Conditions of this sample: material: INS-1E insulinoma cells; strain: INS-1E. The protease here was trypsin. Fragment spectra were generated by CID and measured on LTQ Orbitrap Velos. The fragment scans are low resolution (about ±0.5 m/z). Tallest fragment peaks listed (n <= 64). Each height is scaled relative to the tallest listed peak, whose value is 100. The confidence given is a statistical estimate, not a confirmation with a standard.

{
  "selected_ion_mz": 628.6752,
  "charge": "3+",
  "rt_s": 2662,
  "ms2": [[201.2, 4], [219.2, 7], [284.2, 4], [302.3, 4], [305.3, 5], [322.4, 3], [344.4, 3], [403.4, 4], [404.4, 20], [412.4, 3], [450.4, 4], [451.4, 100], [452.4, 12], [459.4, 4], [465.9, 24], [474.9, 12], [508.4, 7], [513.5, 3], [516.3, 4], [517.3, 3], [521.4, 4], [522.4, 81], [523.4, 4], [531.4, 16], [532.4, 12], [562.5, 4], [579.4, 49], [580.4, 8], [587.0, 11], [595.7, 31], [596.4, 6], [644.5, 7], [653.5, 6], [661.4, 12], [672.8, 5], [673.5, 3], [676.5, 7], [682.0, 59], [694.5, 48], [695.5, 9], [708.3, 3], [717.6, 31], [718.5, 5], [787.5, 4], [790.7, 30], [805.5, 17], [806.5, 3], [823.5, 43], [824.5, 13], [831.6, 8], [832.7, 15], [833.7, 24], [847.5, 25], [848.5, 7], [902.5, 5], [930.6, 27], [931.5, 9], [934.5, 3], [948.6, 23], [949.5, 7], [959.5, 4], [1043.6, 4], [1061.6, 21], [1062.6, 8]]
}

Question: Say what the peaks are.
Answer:
404.4 → b1
412.4 → y5++
451.4 → y1
452.4 → y1 isotope
465.9 → b6-H2O++
474.9 → b6++
522.4 → y2
523.4 → y2 isotope
531.4 → b7++
562.5 → y3-NH3
579.4 → y3
580.4 → y3 isotope
587.0 → b8-H2O++
595.7 → b8++
653.5 → b9++
661.4 → b3
676.5 → y4-H2O
682.0 → b10++
694.5 → y4
695.5 → y4 isotope
717.6 → b11++
805.5 → y5-H2O
823.5 → y5
824.5 → y5 isotope
847.5 → b5
848.5 → b5 isotope
930.6 → b6-H2O
931.5 → b6-H2O isotope
948.6 → b6
949.5 → b6 isotope
1043.6 → b7-H2O
1061.6 → b7
1062.6 → b7 isotope

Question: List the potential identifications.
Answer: [iTRAQ8plex]-VQEGETIEDGAK[iTRAQ8plex]
P(correct): 0.99
Could also be: none